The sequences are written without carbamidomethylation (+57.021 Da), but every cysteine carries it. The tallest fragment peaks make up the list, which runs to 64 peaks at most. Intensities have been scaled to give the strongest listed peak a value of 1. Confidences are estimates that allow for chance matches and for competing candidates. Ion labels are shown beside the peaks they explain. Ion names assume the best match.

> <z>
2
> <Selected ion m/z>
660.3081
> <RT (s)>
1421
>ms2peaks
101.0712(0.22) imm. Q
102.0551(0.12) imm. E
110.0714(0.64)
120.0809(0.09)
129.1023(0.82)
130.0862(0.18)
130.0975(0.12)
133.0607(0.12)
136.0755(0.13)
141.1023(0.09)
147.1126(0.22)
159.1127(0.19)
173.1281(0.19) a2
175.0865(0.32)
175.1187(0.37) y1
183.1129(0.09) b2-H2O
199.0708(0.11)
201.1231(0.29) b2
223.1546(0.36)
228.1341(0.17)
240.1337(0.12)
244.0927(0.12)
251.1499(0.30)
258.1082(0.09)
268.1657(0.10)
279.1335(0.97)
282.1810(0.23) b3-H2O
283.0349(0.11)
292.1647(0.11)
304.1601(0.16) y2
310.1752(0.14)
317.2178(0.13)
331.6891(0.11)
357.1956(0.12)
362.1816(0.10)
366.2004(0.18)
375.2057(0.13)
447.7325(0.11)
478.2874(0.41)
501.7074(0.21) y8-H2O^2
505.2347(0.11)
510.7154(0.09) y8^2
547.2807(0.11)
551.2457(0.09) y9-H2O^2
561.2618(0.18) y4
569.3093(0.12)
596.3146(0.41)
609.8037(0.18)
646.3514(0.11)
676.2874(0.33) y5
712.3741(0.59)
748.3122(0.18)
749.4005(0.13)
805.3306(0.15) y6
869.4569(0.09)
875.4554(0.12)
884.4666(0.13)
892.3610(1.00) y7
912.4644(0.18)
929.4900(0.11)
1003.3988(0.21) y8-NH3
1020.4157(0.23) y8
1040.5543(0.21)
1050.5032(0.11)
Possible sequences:
#1 LSVQSEDQEER (prob. 0.99)
Modified residues: none | Share of listed intensity explained: 30% | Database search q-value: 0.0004 | Protein match: Mitochondrial disaggregase (CLPB, A0A671VSJ3) | Taxon: Sparus aurata | Precursor neutral mass: 1318.602 Da

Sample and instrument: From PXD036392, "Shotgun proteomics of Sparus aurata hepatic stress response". The sample analysed here came from Sparus aurata. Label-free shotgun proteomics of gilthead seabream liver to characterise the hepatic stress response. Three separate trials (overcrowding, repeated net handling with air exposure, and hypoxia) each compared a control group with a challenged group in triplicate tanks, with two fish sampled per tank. Sample conditions: material: liver; trial: hypoxia; time: 48 h. Digest: trypsin. The mass spectrometer used for acquisition was Q Exactive.